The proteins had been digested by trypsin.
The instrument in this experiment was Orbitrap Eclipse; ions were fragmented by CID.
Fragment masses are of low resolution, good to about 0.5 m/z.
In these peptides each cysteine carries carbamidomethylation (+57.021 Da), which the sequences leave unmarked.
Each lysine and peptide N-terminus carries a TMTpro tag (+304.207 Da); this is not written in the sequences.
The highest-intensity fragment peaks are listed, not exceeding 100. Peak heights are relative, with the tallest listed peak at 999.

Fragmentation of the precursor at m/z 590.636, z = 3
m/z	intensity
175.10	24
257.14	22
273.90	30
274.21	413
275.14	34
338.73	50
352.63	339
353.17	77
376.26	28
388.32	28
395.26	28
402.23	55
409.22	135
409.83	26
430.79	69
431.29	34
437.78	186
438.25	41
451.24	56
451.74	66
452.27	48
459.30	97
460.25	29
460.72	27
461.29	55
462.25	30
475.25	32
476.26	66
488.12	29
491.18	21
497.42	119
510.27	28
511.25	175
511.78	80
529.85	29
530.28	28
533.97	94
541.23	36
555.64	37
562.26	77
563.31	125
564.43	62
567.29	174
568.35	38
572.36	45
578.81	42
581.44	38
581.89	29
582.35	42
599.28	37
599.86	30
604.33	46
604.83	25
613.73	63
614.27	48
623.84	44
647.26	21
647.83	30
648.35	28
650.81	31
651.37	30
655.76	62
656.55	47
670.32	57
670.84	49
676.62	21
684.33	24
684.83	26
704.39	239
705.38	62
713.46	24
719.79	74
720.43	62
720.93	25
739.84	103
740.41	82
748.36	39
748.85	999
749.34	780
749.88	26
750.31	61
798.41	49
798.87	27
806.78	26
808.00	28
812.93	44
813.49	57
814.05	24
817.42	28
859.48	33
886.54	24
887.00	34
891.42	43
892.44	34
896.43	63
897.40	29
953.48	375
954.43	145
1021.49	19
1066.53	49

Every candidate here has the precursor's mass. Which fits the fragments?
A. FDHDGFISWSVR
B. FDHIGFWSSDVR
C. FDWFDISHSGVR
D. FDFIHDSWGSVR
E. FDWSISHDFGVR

Candidate B. The number of matched b and y ions is 16 for A, 22 for B, 9 for C, 10 for D and 11 for E.

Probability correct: 99%
Annotated peaks: y(1) at 175.10; y(2) at 274.21; b(3)(2+) at 352.63; b(4)(2+) at 409.22; b(5)(2+) at 437.78; y(4)-NH3 at 459.30; y(4)-NH3+i at 460.25; y(4) at 476.26; b(6)(2+) at 511.25; y(9)(2+) at 533.97; y(5) at 563.31; y(5)+i at 564.43; b(2) at 567.29; b(2)+i at 568.35; b(3) at 704.39; b(3)+i at 705.38; b(10)-H2O(2+) at 739.84; b(10)(2+) at 748.85; y(6) at 749.34; b(4) at 817.42; y(7) at 896.43; y(7)+i at 897.40; y(8) at 953.48; y(8)+i at 954.43; b(6) at 1021.49; y(9) at 1066.53